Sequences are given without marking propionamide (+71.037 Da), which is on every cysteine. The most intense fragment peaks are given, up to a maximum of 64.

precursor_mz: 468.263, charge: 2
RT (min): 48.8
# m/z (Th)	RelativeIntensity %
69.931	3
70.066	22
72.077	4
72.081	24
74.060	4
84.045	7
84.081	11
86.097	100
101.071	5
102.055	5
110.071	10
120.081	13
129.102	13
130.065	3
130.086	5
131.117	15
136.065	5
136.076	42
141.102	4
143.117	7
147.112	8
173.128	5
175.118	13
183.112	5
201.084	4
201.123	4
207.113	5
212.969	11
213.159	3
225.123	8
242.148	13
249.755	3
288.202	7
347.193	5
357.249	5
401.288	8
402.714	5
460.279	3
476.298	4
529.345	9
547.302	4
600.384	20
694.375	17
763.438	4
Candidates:
1. LQFSLAEK | secure, 99%
Formula: C43H70N10O13 | Calculated monoisotopic mass: 934.5124 Da | Matched intensity: 47% | Stretches of unproven order: L1-Q2, A6-E7
Annotation:
- imm E-H2O, 84.045
- imm K-NH3, 84.081
- imm L/I, 86.097
- imm Q, 101.071
- imm E, 102.055
- imm F, 120.081
- y1-H2O, 129.102
- y1-NH3, 130.086
- y1, 147.112
- b2-NH3, 225.123
- b2, 242.148
- y3, 347.193
- y7-H2O^2+, 402.714
- y4, 460.279
- y5, 547.302
- y6, 694.375

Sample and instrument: The material is from Bos taurus. Sample details: strain: German Holstein; material: kidney cortex and medulla; medium: total mixed ration, 15% crude protein. Enzyme used for proteolysis: trypsin. The instrument in this experiment was Q Exactive HF.